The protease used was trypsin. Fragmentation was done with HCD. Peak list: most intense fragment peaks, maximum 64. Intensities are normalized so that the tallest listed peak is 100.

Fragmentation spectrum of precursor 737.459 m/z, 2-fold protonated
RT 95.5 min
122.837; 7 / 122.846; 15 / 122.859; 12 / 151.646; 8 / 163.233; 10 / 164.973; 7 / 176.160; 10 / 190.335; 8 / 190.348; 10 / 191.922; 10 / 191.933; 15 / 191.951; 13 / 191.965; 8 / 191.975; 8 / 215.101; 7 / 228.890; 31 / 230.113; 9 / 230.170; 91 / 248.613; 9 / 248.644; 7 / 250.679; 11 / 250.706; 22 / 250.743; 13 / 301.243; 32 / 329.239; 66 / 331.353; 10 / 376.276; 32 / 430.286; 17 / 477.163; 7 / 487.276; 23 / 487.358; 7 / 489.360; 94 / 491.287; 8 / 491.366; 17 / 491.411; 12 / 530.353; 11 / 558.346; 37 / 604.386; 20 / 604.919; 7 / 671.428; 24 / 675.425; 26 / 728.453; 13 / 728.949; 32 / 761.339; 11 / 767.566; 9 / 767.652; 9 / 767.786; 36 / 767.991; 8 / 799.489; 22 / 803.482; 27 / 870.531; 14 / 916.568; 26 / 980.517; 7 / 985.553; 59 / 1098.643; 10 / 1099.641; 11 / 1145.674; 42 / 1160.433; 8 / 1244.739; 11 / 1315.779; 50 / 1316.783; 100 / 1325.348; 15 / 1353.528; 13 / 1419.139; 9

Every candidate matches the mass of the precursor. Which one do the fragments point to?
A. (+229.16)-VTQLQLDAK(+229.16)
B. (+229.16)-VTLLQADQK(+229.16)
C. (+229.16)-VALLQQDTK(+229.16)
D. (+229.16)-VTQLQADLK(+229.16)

D fits best. Matched b and y ions stand at 11 for A, 5 for B, 4 for C and 15 for D.

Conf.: 0.99
Explained peaks:
230.113  int(TQ)
230.170  cleaved tag
301.243  a1
329.239  b1
376.276  y1
430.286  b2
489.360  y2
530.353  a3
558.346  b3
604.386  y3
671.428  b4
675.425  y4
728.453  parent-H2O(2+)
728.949  parent-NH3(2+)
799.489  b5
803.482  y5
870.531  b6
916.568  y6
985.553  b7
1098.643  b8
1099.641  b8 isotope
1145.674  y8